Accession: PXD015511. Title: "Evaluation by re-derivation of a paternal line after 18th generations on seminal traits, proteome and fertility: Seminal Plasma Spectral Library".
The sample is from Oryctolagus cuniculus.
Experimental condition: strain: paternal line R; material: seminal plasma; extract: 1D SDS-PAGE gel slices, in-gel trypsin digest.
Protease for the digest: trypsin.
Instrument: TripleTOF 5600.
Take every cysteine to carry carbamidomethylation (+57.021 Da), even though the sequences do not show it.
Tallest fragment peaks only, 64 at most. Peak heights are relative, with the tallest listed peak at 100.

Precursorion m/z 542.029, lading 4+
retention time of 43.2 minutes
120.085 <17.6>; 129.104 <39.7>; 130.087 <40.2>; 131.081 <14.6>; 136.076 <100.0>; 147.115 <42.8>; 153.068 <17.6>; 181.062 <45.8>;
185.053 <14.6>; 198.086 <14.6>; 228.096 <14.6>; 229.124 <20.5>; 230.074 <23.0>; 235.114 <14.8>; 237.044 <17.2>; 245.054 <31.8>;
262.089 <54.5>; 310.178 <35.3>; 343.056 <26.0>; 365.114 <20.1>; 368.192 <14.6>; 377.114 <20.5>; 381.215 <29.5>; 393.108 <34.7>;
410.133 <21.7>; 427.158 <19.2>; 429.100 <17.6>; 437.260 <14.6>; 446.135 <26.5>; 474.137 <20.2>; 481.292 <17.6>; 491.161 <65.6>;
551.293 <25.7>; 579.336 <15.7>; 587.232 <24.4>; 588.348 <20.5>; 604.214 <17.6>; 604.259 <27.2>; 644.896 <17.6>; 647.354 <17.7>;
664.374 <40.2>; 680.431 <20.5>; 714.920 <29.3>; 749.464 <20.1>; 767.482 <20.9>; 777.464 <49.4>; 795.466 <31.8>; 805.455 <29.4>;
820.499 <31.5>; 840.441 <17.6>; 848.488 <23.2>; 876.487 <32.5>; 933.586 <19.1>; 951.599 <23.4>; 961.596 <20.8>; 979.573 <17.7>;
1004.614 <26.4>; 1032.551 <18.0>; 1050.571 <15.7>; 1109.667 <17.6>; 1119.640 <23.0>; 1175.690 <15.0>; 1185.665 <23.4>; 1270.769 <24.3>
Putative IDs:
- NM(ox)DNLDSALSPLRDLLAYK (confidence 0.90)
Formula: C93H153N25O32S
Explained intensity: 34%
Cleavages seen: 8 of 18
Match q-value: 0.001
Order taken from the database: N1-M2, L5-A8, S10-L16
Assignments: immonium Y 136.08, b4 491.16, b2 262.09, y1 147.12, y1-NH3 130.09, y1-H2O 129.10, y2 310.18, y3 381.22, y13-H2O 2+ 714.92, y11-H2O 1270.77, b3 377.11, y10 2+ 588.35, b4-NH3 474.14, y11 2+ 644.90, y10-H2O 2+ 579.34, y10 1175.69